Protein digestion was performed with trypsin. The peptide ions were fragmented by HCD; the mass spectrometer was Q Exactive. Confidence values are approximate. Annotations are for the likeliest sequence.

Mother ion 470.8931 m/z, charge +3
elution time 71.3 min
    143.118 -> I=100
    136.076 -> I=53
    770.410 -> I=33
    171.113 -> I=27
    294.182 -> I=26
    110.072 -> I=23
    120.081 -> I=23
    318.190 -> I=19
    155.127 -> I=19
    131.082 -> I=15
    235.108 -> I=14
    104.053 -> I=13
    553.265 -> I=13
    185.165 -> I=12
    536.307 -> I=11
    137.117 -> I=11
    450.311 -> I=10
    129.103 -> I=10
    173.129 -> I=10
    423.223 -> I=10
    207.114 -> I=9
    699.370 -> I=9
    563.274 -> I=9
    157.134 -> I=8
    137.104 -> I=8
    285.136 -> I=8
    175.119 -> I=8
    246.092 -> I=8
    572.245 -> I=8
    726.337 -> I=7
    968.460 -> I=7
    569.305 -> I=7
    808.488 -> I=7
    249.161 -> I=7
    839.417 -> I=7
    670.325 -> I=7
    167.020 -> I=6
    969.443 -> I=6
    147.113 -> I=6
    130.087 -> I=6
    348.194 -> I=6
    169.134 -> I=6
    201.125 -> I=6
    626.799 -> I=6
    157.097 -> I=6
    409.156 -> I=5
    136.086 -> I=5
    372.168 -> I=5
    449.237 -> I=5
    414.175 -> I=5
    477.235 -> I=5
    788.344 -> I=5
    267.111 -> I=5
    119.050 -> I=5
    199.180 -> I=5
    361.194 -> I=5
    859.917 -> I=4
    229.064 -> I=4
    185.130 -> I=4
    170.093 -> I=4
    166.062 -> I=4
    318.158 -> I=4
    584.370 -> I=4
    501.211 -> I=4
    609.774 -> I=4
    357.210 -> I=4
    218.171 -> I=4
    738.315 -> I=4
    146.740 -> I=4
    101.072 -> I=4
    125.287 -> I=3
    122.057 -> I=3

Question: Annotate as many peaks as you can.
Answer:
155.127: y1
318.190: y2
563.274: y4
726.337: y5
839.417: y6
968.460: y7
553.265: y8++
626.799: y9++
572.245: b5
137.117: y1-H2O
131.082: a2
372.168: internal SFH
409.156: internal YNM
414.175: internal FHE
501.211: internal SFHE
104.053: Imm-M
110.072: Imm-H
120.081: Imm-F
136.076: Imm-Y

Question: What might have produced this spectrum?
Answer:
* ASFHELYNMYK[+8.0142] | very strong

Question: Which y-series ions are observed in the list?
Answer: y1, y2, y4, y5, y6, y7, y8 and y9.

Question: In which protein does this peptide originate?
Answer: Unconventional myosin-VI (MYO6, Q9UM54), residues 709 to 719.

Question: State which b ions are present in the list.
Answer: b5.

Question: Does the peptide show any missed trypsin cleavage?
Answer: It has none.